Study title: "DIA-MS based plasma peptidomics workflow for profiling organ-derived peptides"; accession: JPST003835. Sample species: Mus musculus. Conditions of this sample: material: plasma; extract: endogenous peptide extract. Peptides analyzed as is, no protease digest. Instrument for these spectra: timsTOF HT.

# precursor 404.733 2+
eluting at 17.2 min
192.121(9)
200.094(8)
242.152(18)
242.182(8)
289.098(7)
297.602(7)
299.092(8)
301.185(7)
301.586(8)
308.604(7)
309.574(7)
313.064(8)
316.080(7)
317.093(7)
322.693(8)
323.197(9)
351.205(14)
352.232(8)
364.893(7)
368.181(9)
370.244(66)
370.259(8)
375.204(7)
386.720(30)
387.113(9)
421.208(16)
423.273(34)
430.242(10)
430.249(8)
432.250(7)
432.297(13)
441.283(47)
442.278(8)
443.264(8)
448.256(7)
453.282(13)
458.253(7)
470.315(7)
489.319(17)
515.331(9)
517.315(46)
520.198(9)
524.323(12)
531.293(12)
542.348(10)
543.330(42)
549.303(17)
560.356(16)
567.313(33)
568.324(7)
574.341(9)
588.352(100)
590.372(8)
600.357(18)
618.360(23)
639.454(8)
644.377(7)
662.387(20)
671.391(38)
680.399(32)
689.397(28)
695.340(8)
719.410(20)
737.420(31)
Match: AGLKAFTT - 99%
Modified residues: none
Formula: C37H61N9O11
Intensity explained: 51%
Backbone bonds with an ion: 7 of 7
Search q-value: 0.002
Neutral mass: 807.451 Da
Peak labels:
192.121(9) none
200.094(8) none
242.152(18) b3+
242.182(8) none
289.098(7) none
297.602(7) none
299.092(8) none
301.185(7) none
301.586(8) none
308.604(7) none
309.574(7) none
313.064(8) none
316.080(7) none
317.093(7) none
322.693(8) none
323.197(9) none
351.205(14) none
352.232(8) b4-H2O+
364.893(7) none
368.181(9) y3+
370.244(66) b4+
370.259(8) none
375.204(7) none
386.720(30) none
387.113(9) none
421.208(16) y4-H2O+
423.273(34) b5-H2O+
430.242(10) none
430.249(8) none
432.250(7) none
432.297(13) none
441.283(47) b5+
442.278(8) none
443.264(8) none
448.256(7) KAFT internal
453.282(13) none
458.253(7) none
470.315(7) none
489.319(17) none
515.331(9) none
517.315(46) none
520.198(9) none
524.323(12) none
531.293(12) none
542.348(10) none
543.330(42) none
549.303(17) y5-H2O+
560.356(16) a6+
567.313(33) y5+
568.324(7) none
574.341(9) none
588.352(100) b6+
590.372(8) none
600.357(18) none
618.360(23) none
639.454(8) none
644.377(7) none
662.387(20) y6-H2O+
671.391(38) b7-H2O+
680.399(32) y6+
689.397(28) b7+
695.340(8) none
719.410(20) y7-H2O+
737.420(31) y7+